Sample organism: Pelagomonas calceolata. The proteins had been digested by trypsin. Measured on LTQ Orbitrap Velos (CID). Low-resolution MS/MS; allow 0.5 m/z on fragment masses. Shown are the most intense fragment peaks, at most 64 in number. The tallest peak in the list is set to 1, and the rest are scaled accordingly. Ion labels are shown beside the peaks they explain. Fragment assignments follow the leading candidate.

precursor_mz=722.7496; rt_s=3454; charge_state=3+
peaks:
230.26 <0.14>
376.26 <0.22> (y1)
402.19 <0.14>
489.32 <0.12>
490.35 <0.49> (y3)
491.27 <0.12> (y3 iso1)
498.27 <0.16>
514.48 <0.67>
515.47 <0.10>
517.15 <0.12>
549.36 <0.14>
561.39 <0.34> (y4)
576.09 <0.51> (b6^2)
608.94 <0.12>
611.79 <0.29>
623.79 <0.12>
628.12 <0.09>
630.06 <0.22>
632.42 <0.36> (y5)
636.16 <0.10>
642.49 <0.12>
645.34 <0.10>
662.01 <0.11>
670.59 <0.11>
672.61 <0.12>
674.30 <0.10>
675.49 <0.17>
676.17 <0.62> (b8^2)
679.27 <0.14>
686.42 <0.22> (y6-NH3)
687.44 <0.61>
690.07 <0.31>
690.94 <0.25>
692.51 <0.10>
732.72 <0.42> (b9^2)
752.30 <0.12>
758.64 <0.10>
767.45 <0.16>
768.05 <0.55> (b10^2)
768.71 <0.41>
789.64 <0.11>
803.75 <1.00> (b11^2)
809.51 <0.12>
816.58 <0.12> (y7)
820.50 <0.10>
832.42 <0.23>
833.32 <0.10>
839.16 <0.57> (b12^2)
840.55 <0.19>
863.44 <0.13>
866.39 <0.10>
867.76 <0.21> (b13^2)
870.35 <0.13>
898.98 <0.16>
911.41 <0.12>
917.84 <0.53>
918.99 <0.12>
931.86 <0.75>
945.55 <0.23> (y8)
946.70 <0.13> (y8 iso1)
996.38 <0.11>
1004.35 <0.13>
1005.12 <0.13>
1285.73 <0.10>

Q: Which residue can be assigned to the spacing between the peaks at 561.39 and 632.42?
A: Measured gap 71.03 versus residue mass 71.04: a match to alanine (A).

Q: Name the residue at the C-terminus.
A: It is lysine (K).

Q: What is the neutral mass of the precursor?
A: It comes to 2165.227 Da, via (m/z − 1.00728) × 3.

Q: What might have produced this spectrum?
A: [TMT6plex]-TK[TMT6plex]AEFDAELAAAGGK[TMT6plex] (99%)

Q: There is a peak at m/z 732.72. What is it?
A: m/z 732.72 represents b9^2, namely the first 9 residues (TKAEFDAEL), charge 2+.

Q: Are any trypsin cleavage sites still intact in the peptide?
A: 1, C-terminal to K2.

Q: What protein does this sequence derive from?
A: Thioredoxin domain-containing protein (PECAL_4P01520, A0A8J2SHX9), residues 383 to 397 (shared; other genes: 2).

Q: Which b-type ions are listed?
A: b6, b8, b9, b10, b11, b12 and b13.